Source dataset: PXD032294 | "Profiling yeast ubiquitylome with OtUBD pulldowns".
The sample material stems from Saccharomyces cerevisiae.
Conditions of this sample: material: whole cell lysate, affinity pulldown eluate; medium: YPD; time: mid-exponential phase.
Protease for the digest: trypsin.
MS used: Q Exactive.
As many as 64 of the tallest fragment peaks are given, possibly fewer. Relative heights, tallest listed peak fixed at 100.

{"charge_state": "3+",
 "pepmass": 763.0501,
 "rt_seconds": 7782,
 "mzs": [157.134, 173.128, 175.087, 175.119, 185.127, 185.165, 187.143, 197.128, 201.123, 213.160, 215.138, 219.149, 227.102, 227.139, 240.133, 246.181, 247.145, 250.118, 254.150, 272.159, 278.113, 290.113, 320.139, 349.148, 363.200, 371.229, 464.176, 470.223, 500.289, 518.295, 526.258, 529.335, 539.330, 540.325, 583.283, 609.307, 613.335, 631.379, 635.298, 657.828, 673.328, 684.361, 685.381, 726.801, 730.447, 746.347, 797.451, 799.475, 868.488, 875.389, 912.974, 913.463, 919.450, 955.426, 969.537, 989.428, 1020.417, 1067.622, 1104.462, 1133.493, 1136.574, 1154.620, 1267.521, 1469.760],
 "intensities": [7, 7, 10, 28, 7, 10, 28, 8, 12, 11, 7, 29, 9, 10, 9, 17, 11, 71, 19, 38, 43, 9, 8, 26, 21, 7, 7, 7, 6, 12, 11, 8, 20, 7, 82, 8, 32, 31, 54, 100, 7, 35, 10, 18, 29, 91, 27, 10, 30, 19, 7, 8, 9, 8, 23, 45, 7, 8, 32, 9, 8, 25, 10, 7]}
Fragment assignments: y2 = 246.181; a2 = 250.118; b2 = 278.113; b3 = 349.148; b4 = 464.176; internal DPEK = 470.223; y5 = 613.335; y6 = 684.361; y7 = 797.451; y8 = 868.488; y9 = 969.537; b9 = 1020.417; b10 = 1133.493; y11 = 1154.620; y14 = 1469.760
Suggested sequence: NYADPEKDSINATALAFGYVK
Confidence: probable, 90%
Elemental formula: C103H155N25O34
Error: +5.1 ppm
Explained intensity: 28%
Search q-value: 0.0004
Protein match: Mediator of RNA polymerase II transcription subunit 16 (SIN4, P32259)
Residues whose order the peaks leave open: N1-Y2, P5-K7, D8-S9, N11-A12, F17-Y19, V20-K21